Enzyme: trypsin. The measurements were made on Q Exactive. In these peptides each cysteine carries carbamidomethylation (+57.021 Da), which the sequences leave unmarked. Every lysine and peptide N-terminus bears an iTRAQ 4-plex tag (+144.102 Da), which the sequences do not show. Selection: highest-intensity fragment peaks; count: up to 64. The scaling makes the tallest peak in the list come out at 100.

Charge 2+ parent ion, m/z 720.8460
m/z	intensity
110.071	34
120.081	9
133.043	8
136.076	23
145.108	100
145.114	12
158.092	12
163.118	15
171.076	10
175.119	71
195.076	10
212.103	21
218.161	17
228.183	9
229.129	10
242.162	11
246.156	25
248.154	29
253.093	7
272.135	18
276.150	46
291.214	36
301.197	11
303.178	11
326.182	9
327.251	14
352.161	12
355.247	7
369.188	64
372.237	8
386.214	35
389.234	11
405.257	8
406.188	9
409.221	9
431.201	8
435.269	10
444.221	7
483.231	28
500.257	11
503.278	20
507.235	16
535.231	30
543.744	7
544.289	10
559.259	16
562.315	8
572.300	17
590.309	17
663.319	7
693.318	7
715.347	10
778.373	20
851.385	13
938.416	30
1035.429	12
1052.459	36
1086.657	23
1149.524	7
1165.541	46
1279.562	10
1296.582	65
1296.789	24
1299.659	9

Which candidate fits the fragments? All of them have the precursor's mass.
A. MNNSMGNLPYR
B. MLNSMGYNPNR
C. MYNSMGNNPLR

B, which is MLNSMGYNPNR.

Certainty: high, 99%
Fragment matches: 136.076 (immonium Y), 145.108 (tag ion), 158.092 (y1-NH3), 175.119 (y1), 212.103 (NP internal), 248.154 (a1), 272.135 (y2-NH3), 276.150 (b1), 352.161 (y6-NH3 2+), 369.188 (y3-NH3), 386.214 (y3), 389.234 (b2), 483.231 (y4-NH3), 500.257 (y4), 503.278 (b3), 562.315 (a4), 572.300 (b4-H2O), 590.309 (b4), 663.319 (y5), 778.373 (b6), 851.385 (y7), 938.416 (y8), 1035.429 (y9-NH3), 1052.459 (y9), 1165.541 (y10)